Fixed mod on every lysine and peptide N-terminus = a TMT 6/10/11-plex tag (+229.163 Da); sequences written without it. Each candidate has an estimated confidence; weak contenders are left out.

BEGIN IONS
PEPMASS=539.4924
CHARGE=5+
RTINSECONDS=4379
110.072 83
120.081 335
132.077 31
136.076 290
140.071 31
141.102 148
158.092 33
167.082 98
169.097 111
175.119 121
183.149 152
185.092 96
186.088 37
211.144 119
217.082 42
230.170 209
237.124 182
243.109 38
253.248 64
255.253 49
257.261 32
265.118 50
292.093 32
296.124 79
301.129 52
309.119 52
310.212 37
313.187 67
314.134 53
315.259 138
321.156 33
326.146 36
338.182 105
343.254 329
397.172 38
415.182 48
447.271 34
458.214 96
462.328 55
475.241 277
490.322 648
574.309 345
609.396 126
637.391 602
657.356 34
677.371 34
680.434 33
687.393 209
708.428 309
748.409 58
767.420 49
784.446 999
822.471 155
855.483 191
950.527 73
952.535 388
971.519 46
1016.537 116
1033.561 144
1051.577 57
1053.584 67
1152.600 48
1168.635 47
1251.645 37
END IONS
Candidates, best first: {"IFFANQTYLPSETPAPLVHYR": "very high, 99%"}
Matched intensity: 91%; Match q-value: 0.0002; Precursor neutral mass: 2692.426 Da
Assignments:
110.072: Imm-H
120.081: Imm-F
136.076: Imm-Y
141.102: int. PA-CO
158.092: y1-NH3
167.082: int. PS-H2O
169.097: int. PA
175.119: y1
183.149: int. LP-CO
185.092: int. PS
186.088: int. AN
211.144: int. LP
217.082: int. SE
230.170: intact tag
237.124: int. TY-CO
243.109: int. NQ
265.118: int. TY
296.124: int. PSE-H2O
301.129: int. HY
310.212: int. PLV
314.134: int. PSE
315.259: a1
321.156: y2-NH3
338.182: y2
343.254: b1
415.182: int. PSET
447.271: int. PLVH
458.214: y3-NH3
462.328: a2
475.241: y3
490.322: b2
574.309: y4
609.396: a3
637.391: b3
680.434: a4
687.393: y5
708.428: b4
767.420: y6-NH3
784.446: y6
822.471: b5
855.483: y7
950.527: b6
952.535: y8
1033.561: b7-H2O
1051.577: b7
1053.584: y9
1251.645: y11-H2O

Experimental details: The sample derives from Lathyrus oleraceus subsp. oleraceus. Conditions of this sample: material: seed protein isolate. Enzyme used for proteolysis: trypsin. The instrument in this experiment was Q Exactive.